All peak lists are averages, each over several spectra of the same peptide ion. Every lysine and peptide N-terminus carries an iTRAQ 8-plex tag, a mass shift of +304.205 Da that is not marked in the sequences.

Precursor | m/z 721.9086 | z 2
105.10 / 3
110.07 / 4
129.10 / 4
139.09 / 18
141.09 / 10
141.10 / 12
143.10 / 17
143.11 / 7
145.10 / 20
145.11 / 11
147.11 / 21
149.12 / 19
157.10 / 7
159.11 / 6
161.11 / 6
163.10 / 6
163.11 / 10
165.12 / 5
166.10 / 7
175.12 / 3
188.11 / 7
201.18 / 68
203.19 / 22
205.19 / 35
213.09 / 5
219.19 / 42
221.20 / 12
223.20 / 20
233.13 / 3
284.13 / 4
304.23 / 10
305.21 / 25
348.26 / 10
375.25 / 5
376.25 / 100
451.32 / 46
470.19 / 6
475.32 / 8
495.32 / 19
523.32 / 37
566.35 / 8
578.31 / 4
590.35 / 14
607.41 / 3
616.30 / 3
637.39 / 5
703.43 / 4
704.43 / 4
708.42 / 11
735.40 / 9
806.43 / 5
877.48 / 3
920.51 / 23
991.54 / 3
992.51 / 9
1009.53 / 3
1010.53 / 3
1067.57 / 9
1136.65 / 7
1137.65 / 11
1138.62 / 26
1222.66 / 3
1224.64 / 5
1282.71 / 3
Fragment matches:
451.32  y(1)
566.35  y(2)
637.39  y(3)
708.42  y(4)
920.51  y(6)
1067.57  y(7)
376.25  b(1)
523.32  b(2)
735.40  b(4)
806.43  b(5)
877.48  b(6)
992.51  b(7)
348.26  a(1)
495.32  a(2)
284.13  int. PDA
470.19  int. PDAAD
305.21  intact tag
Top hit: AFPDAADK (confident)
Formula: C51[13C]14H103N15[15N]2O19 | Monoisotopic mass: 1441.8027 Da | From protein: Protein/nucleic acid deglycase 1 (hchA, P31658) | Protein positions: 208-215 | Organism: Escherichia coli | Residues whose order the peaks leave open: P3-D4

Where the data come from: This one is from Escherichia coli. Precursor fragmentation: HCD.